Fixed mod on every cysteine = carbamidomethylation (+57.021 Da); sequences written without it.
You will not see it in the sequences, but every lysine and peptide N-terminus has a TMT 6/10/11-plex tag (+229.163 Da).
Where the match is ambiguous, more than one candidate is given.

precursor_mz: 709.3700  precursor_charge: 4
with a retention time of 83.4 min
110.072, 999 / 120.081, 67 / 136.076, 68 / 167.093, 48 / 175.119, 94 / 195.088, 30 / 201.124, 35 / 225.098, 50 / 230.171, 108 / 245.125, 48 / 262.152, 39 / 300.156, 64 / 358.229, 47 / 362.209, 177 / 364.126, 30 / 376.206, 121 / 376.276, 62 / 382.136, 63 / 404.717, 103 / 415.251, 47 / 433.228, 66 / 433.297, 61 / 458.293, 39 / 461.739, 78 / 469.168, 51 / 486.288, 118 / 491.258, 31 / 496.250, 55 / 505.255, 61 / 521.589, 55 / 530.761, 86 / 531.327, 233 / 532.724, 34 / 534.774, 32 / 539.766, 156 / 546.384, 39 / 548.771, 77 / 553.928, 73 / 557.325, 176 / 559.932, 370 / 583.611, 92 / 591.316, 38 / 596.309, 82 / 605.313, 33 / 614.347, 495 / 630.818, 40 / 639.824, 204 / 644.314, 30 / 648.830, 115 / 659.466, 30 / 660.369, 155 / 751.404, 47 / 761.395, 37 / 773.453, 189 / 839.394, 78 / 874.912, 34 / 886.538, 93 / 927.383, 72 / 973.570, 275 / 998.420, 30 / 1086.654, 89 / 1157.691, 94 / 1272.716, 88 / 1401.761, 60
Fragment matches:
m/z 175.119: y_1
m/z 262.152: y_2
m/z 531.327: y_5
m/z 660.369: y_6
m/z 773.453: y_7
m/z 886.538: y_8
m/z 973.570: y_9
m/z 1086.654: y_10
m/z 1157.691: y_11
m/z 1272.716: y_12
m/z 1401.761: y_13
m/z 358.229: b_1
m/z 415.251: b_2
m/z 486.288: b_3
m/z 557.325: b_4
m/z 614.347: b_5
m/z 751.404: b_6
m/z 376.206: b_6 2+
m/z 404.717: b_7 2+
m/z 433.228: b_8 2+
m/z 461.739: b_9 2+
m/z 505.255: b_10 2+
m/z 548.771: b_11 2+
m/z 605.313: b_12 2+
m/z 648.830: b_13 2+
m/z 521.589: b_15 3+
m/z 839.394: b_16 2+
m/z 559.932: b_16 3+
m/z 874.912: b_17 2+
m/z 583.611: b_17 3+
m/z 245.125: y_2-NH3
m/z 761.395: y_14-NH3 2+
m/z 496.250: b_10-H2O 2+
m/z 539.766: b_11-H2O 2+
m/z 596.309: b_12-H2O 2+
m/z 639.824: b_13-H2O 2+
m/z 458.293: a_3
m/z 167.093: GH-CO internal
m/z 195.088: GH internal
m/z 201.124: SL internal
m/z 225.098: SH internal
m/z 300.156: DAL internal
m/z 364.126: HED-H2O internal
m/z 382.136: HED internal
m/z 469.168: SHED internal
m/z 110.072: immonium H
m/z 230.171: whole tag
Candidates, best first:
* QGAAGHGGGSSLSHEDALSLLEGLVSR (prob. 0.99)
PTMs: only the fixed ones
Precursor error: -0.4 ppm
Precursor neutral mass: 2833.451 Da
Order not fixed by the main ion series: G23-V25

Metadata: Biological source: Mus musculus. Proteomics of mouse muscle with chronic mTORC1 stimulation through muscle-specific Tsc1 deletion, with or without PKB/Akt stimulation, compared with controls. The study tests how mTORC1 drives ubiquitin-proteasome system stimulation and muscle atrophy. Conditions of this sample: material: skeletal muscle. For digestion, trypsin was used. Spectra from Q Exactive HF.